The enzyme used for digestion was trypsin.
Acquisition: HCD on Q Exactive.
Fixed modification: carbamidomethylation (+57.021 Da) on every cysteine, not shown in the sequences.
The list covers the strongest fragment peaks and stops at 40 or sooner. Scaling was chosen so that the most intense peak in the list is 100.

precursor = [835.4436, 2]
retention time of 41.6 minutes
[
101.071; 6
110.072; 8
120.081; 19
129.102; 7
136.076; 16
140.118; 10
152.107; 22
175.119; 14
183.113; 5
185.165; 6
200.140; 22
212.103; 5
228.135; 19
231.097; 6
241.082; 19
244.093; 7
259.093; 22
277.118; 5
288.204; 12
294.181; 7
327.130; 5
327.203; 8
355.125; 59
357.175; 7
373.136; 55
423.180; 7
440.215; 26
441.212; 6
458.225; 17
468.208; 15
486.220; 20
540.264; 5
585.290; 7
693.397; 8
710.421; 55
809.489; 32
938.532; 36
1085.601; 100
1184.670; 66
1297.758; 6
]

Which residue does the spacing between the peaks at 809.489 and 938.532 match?
For a gap of 129.043, the match is glutamate (E), with residue mass 129.043.

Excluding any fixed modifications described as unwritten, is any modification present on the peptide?
Yes. Modification list: crotonylation on K10.

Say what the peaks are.
mz,ion
175.119,y1 +R
288.204,y2 +L
710.421,y5 +PK[Crotonyl]E
809.489,y6 +V
938.532,y7 +E
1085.601,y8 +F
1184.670,y9 +V
1297.758,y10 +I
259.093,b2 +EE
373.136,b3 +N
486.220,b4 +I
585.290,b5 +V
693.397,y5-NH3
241.082,b2-H2O
355.125,b3-H2O
468.208,b4-H2O
231.097,a2
458.225,a4
200.140,internal-NI-CO
228.135,internal-NI
244.093,internal-EN
277.118,internal-FE
294.181,internal-PK[Crotonyl]
327.203,internal-NIV
357.175,internal-ENI
120.081,imm. F

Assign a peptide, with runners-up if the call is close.
EENIVFEVPK[Crotonyl]ELR
Match confidence: confident

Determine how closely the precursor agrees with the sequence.
The error is +0.2 ppm, given a calculated m/z of 835.4434.